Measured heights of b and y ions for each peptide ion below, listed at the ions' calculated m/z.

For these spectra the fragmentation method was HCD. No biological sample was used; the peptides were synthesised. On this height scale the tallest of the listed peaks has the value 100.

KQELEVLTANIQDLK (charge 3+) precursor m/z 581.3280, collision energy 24
147.113: 7 (y1); 260.197: 17 (y2); 308.687: 2 (y5^2); 314.669: 3 (b5^2); 364.203: 9 (b6^2)
365.708: 4 (y6^2); 375.224: 12 (y3); 386.203: 2 (b3); 401.227: 5 (y7^2); 420.745: 11 (b7^2)
451.751: 18 (y8^2); 471.269: 25 (b8^2); 499.287: 10 (b4); 503.282: 27 (y4); 506.787: 2 (b9^2)
508.293: 8 (y9^2); 563.809: 5 (b10^2); 616.366: 20 (y5); 620.351: 5 (b11^2); 628.330: 38 (b5)
727.398: 100 (b6); 730.409: 58 (y6); 798.436: 2 (b14^2); 801.446: 42 (y7); 840.483: 36 (b7)
902.494: 57 (y8); 941.530: 8 (b8); 1012.567: 3 (b9); 1015.578: 7 (y9); 1126.610: 5 (b10)

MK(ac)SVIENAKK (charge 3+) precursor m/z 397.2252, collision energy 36
147.113: 26 (y1); 275.208: 37 (y2); 302.153: 100 (b2); 346.245: 27 (y3); 351.711: 3 (y6^2)
389.185: 71 (b3); 460.288: 33 (y4); 488.254: 16 (b4); 589.330: 42 (y5); 601.338: 2 (b5)
702.414: 30 (y6); 801.483: 5 (y7); 888.515: 5 (y8)

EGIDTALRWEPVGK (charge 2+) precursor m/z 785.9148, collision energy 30
147.113: 16 (y1); 187.071: 16 (b2); 204.134: 100 (y2); 300.155: 5 (b3); 303.203: 5 (y3)
400.255: 92 (y4); 415.182: 5 (b4); 529.298: 5 (y5); 578.827: 29 (y10^2); 586.291: 5 (b10^2)
587.267: 3 (b6); 634.817: 8 (b11^2); 636.341: 13 (y11^2); 692.883: 11 (y12^2); 715.377: 5 (y6)
721.394: 16 (y13^2); 856.452: 13 (b8); 871.478: 13 (y7); 984.562: 13 (y8); 1042.532: 11 (b9)
1055.600: 16 (y9); 1156.647: 16 (y10); 1171.574: 76 (b10); 1271.674: 24 (y11); 1367.695: 34 (b12)
1424.717: 13 (b13)

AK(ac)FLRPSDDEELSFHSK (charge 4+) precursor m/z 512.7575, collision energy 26
147.113: 9 (y1); 234.145: 9 (y2); 242.150: 52 (b2); 303.156: 14 (y5^2); 329.705: 8 (b5^2)
359.698: 16 (y6^2); 371.204: 10 (y3); 389.218: 10 (b3); 424.219: 3 (y7^2); 479.261: 3 (b8^2)
518.272: 16 (y4); 536.775: 13 (b9^2); 546.254: 3 (y9^2); 553.937: 13 (y14^3); 601.296: 29 (b10^2)
602.960: 100 (y15^3); 605.304: 75 (y5); 658.404: 15 (b5); 659.662: 18 (y16^3); 665.817: 25 (b11^2)
695.810: 11 (y12^2); 718.388: 31 (y6); 773.860: 3 (y13^2); 847.431: 9 (y7); 1201.585: 3 (b10)
1330.627: 2 (b11)

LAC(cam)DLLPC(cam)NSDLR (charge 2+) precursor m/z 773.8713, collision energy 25
185.128: 2 (b2); 288.203: 4 (y2); 345.159: 4 (b3); 460.186: 9 (b4); 573.270: 19 (b5)
681.811: 3 (y11^2); 686.354: 18 (b6); 861.388: 100 (y7); 974.472: 17 (y8); 1087.556: 4 (y9)
1202.583: 5 (y10); 1362.614: 2 (y11)